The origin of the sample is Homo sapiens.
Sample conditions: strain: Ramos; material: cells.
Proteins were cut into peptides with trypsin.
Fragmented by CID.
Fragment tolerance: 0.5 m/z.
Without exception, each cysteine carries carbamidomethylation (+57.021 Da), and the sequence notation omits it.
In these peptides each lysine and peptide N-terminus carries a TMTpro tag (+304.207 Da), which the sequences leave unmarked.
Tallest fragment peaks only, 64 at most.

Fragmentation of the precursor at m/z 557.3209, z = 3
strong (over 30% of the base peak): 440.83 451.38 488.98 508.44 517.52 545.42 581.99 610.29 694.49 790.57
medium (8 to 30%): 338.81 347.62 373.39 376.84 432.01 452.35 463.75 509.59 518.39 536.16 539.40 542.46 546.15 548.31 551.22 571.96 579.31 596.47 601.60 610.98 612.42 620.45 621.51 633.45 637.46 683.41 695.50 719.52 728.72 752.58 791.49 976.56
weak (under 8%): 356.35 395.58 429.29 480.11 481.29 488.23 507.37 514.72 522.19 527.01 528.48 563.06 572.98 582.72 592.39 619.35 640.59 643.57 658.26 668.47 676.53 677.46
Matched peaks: y1 +K = 451.38, y2 +G = 508.44, y3 +E = 637.46, y4 +G = 694.49, y5++ +W = 440.83, b3 +DTV = 620.45, b5 +GI = 790.57, b6 +W = 976.56, b6++ = 488.98, b7++ +G = 517.52, b8++ +E = 581.99, b9++ +G = 610.29, y4-H2O = 676.53, b9-H2O++ = 601.60, a3 = 592.39, y1 M+1 = 452.35, y2 M+1 = 509.59, y4 M+1 = 695.50, b5 M+1 = 791.49
Candidate peptides:
1) DTVGIWGEGK, almost certain
Chemical formula: C63[13C]14H122N14[15N]4O22
Precursor mass error: +4.6 ppm
Protein match: Amyloid beta precursor protein binding family B member 2 (APBB2, Q92870)
Order not fixed by the main ion series: D1-V3, G4-I5